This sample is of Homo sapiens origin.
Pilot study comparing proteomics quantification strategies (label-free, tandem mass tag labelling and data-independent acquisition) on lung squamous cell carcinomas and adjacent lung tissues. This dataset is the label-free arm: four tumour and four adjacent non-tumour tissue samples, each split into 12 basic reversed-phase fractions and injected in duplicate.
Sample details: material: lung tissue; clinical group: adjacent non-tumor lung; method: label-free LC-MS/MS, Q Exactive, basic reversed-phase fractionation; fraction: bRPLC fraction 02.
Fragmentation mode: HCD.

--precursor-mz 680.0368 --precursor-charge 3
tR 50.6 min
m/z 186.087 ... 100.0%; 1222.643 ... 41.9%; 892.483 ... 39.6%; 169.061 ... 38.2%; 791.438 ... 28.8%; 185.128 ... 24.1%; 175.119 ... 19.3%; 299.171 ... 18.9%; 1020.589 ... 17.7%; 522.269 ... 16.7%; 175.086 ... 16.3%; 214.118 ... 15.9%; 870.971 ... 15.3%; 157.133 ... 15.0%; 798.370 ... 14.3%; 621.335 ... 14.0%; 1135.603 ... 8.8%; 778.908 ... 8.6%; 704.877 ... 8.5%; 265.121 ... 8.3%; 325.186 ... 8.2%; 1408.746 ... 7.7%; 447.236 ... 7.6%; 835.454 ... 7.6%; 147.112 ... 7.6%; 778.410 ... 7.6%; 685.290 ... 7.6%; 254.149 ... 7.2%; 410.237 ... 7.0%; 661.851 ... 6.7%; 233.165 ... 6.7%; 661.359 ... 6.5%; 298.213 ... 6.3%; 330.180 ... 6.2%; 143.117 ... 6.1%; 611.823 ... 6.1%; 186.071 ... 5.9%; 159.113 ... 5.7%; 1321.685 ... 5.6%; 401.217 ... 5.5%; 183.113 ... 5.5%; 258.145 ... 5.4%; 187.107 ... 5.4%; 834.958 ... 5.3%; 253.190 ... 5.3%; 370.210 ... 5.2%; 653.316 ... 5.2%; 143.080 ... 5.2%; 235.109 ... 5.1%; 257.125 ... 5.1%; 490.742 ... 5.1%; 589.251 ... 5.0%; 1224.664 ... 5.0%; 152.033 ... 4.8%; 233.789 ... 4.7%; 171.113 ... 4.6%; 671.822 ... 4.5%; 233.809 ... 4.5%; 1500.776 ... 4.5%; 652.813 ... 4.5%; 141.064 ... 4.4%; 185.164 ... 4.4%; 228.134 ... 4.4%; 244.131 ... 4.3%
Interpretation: GQLALFSVSDKTGLVEFAR [0.99]
Modifications: none
Calculated monoisotopic mass: 2037.0895 Da
Error: -0.5 ppm
Explained intensity: 67%
Backbone bonds with an ion: 14 of 18
Species: Homo sapiens
Order not shown by the fragments: G1-Q2, G13-L14, E16-A18
Annotation: int GL-28 143.117, int LA-28 157.133, int SV-28 159.113, b2-17 169.061, int GL 171.113, y1 175.119, int LA 185.128, b2 186.087, int SV 187.107, int FS 235.109, int DK 244.131, int LAL 298.213, b3 299.171, b4 370.210, y4 522.269, y11(2+) 611.823, y5 621.335, y12(2+) 661.359, y13(2+) 704.877, y14(2+) 778.410, y14(2+)+i 778.908, y7 791.438, y15(2+) 834.958, y15(2+)+i 835.454, y8 892.483, y9 1020.589, y10 1135.603, y11 1222.643, y13 1408.746